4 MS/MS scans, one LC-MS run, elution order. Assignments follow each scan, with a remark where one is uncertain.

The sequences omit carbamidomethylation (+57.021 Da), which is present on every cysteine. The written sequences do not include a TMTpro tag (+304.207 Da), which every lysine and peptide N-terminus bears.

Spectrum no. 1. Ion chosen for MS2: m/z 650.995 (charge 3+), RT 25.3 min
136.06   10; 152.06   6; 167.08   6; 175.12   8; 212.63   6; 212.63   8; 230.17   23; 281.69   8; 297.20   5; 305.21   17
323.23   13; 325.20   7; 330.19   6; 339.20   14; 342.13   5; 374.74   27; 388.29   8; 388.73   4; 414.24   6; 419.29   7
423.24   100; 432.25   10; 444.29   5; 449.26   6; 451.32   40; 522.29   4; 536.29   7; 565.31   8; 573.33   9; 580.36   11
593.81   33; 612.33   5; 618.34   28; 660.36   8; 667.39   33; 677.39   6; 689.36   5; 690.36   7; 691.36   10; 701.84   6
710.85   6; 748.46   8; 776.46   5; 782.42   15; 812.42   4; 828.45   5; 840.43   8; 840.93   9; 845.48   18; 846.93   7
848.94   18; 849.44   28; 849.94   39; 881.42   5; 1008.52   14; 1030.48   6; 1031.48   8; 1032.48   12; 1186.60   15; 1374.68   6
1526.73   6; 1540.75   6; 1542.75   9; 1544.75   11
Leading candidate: RESVS[Phospho]PEDSEK
Confidence in the match: 99%
Other contenders: none close
Labelled peaks:
  305.21 cleaved tag
  330.19 b3-H2O++
  339.20 b3++
  342.13 internal PED
  388.73 b4++
  423.24 b5-H3PO4++
  451.32 y1
  536.29 b7-H3PO4++
  573.33 b2-NH3
  580.36 y2
  593.81 b8-H3PO4++
  618.34 precursor-H3PO4+++
  660.36 b3-NH3
  667.39 y3
  677.39 b3
  701.84 b10-H3PO4++
  748.46 a4
  776.46 b4
  782.42 y4
  845.48 b5-H3PO4
  1008.52 y6
  1186.60 b8-H3PO4

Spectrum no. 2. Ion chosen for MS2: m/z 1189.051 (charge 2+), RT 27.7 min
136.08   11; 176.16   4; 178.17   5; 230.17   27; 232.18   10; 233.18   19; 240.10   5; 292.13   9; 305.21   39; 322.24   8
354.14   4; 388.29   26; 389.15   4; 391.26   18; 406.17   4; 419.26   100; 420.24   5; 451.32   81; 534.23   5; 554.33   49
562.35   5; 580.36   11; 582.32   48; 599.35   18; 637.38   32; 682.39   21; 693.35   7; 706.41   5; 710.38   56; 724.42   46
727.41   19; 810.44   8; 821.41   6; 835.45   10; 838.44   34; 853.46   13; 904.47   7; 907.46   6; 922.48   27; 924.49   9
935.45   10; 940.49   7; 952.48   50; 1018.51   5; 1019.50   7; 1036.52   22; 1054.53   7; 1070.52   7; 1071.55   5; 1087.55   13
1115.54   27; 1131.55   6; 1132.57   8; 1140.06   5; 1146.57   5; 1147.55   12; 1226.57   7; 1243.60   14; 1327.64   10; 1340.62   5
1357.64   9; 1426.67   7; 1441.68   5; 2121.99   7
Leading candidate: NYQQNYQNS[Phospho]ESGEK
Confidence in the match: 99%
Other contenders: none close
Labelled peaks:
  136.08 Y immonium
  292.13 internal YQ
  305.21 cleaved tag
  391.26 a1
  406.17 internal QNY
  419.26 b1
  451.32 y1
  534.23 internal YQQN
  554.33 a2
  562.35 y2-H2O
  580.36 y2
  582.32 b2
  637.38 y3
  682.39 a3
  693.35 b3-NH3
  706.41 y4-H2O
  710.38 b3
  724.42 y4
  810.44 a4
  821.41 b4-NH3
  835.45 y5-H2O
  838.44 b4
  853.46 y5
  922.48 y6-H3PO4
  924.49 a5
  935.45 b5-NH3
  952.48 b5
  1036.52 y7-H3PO4
  1087.55 a6
  1115.54 b6
  1140.06 precursor-H3PO4++
  1226.57 b7-NH3
  1243.60 b7
  1327.64 y9-H3PO4
  1340.62 b8-NH3
  1357.64 b8
  1426.67 b9-H3PO4
  1441.68 y10-H3PO4

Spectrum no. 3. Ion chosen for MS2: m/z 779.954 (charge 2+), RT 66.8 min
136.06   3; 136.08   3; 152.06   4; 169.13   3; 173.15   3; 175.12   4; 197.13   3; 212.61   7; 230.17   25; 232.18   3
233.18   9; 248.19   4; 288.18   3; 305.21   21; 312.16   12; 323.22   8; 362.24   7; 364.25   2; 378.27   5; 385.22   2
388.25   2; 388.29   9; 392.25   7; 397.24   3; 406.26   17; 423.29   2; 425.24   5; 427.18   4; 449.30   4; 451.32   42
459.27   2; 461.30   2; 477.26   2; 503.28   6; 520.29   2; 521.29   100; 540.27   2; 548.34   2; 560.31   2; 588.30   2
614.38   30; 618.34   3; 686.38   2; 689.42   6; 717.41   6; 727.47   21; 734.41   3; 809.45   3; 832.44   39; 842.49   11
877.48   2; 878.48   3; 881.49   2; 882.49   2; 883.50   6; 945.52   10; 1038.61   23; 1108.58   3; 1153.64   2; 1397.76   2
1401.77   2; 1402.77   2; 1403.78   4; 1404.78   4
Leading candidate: TDPVDIYK
Confidence in the match: 99%
Other contenders: none close
Labelled peaks:
  136.08 Y immonium
  169.13 internal PV-CO
  197.13 internal PV
  305.21 cleaved tag
  312.16 internal DPV
  378.27 a1
  406.26 b1
  425.24 internal PVDI
  427.18 internal DPVD
  451.32 y1
  503.28 b2-H2O
  521.29 b2
  588.30 internal PVDIY
  614.38 y2
  618.34 b3
  689.42 a4
  717.41 b4
  727.47 y3
  832.44 b5
  842.49 y4
  945.52 b6
  1038.61 y6
  1108.58 b7
  1153.64 y7

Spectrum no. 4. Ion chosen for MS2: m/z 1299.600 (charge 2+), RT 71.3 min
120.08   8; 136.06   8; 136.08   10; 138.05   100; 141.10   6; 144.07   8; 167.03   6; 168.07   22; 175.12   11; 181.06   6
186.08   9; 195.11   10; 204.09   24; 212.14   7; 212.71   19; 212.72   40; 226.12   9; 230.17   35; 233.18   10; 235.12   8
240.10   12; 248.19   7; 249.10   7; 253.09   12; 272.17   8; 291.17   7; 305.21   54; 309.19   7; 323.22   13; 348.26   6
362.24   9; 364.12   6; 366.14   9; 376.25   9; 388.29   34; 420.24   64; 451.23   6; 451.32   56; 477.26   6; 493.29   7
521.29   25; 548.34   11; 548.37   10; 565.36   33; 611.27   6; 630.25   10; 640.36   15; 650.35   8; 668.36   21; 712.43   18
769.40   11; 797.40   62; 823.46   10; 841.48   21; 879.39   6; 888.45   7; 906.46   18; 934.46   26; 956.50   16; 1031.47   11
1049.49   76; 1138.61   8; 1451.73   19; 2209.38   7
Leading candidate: DTFEHDPSES[Phospho]IDEFNK
Confidence in the match: 80%
Other contenders: DTFEHDPS[Phospho]ESIDEFNK, 15%
Too few site-determining ions to place the modification firmly.
Labelled peaks (best match):
  120.08 F immonium
  253.09 internal HD
  305.21 cleaved tag
  420.24 b1
  451.32 y1
  493.29 a2
  521.29 b2
  548.34 y2-NH3
  565.36 y2
  640.36 a3
  650.35 b3-H2O
  668.36 b3
  712.43 y3
  769.40 a4
  797.40 b4
  823.46 y4-H2O
  841.48 y4
  906.46 a5
  934.46 b5
  956.50 y5
  1031.47 b6-H2O
  1049.49 b6
  1138.61 y7-H3PO4
  1451.73 y10-H3PO4

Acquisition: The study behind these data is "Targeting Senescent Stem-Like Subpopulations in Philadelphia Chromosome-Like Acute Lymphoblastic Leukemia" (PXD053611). Source organism: Mus musculus. Recorded for this sample: run type: fraction series; material: leukemia cells from xenograft; health: CRLF2-rearranged Ph-like B-cell acute lymphoblastic leukemia; treatment: ruxolitinib in vivo; extract: TiO2 phosphopeptide enrichment; mixed channels: ruxolitinib 0, 3, 7, 28, 56 days in two xenograft models; fraction: 15. The protein sample was treated with trypsin for digestion. Instrument = Q Exactive HF; fragmentation = HCD.